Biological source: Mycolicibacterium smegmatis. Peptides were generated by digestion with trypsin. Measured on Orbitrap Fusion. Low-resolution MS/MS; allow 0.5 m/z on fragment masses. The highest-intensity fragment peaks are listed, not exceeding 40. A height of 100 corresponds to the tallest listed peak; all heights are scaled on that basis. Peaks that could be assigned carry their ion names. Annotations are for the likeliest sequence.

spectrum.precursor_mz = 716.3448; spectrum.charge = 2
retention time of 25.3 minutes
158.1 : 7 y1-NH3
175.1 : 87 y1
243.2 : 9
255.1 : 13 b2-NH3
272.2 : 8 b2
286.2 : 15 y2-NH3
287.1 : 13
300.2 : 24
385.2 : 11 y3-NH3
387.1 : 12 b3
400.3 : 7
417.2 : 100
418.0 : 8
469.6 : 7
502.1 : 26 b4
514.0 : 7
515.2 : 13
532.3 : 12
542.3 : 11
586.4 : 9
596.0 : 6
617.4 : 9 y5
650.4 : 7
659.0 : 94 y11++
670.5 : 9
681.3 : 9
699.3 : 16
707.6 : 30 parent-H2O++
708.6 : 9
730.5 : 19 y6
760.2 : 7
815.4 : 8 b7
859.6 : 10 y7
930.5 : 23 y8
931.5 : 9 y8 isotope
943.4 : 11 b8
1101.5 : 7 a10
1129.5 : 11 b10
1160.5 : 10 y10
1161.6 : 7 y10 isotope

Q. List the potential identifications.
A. DRDDAELQSVQR, secure

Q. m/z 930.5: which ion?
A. m/z 930.5: y8, the last 8 residues (AELQSVQR), charge 1+.

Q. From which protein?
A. Zinc finger CGNR domain-containing protein (MSMEG_1531, A0QSM5), residues 51 to 62.

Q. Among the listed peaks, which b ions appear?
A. b2, b3, b4, b7, b8 and b10.